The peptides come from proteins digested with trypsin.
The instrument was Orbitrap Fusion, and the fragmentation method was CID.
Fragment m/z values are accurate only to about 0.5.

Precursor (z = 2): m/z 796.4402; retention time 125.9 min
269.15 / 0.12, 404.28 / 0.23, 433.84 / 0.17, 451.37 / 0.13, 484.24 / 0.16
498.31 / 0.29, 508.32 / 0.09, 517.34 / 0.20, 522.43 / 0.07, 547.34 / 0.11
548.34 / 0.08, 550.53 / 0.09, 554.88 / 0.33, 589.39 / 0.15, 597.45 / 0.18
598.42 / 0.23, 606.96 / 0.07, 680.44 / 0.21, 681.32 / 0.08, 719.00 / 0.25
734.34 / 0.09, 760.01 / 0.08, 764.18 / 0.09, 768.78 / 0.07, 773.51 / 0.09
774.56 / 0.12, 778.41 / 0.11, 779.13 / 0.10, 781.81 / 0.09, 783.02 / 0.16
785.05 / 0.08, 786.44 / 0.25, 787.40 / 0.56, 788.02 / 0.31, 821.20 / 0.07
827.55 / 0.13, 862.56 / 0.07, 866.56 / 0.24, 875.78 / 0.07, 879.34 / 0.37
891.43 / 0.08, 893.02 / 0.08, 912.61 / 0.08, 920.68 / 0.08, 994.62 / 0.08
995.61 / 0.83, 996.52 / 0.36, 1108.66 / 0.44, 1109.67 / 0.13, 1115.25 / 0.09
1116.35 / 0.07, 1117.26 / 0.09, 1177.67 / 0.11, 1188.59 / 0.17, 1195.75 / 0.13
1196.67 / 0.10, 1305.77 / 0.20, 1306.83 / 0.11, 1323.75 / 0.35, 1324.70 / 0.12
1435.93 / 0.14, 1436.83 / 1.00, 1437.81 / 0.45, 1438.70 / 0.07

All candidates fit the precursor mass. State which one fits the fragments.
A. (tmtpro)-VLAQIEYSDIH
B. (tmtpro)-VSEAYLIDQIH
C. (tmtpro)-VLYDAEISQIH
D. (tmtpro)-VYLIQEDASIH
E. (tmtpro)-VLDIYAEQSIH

Option C. For the b and y ions, the match counts are 6 for A, 7 for B, 14 for C, 7 for D and 8 for E.

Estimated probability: 0.99
Assignments:
269.15,y2
404.28,b1
484.24,y4
517.34,b2
597.45,y5
680.44,b3
681.32,b3 isotope
778.41,b4-NH3
787.40,prec-H2O++
866.56,b5
912.61,y8
995.61,b6
996.52,b6 isotope
1108.66,b7
1109.67,b7 isotope
1177.67,b8-H2O
1188.59,y10
1195.75,b8
1196.67,b8 isotope
1305.77,b9-H2O
1306.83,b9-H2O isotope
1323.75,b9
1324.70,b9 isotope
1436.83,b10
1437.81,b10 isotope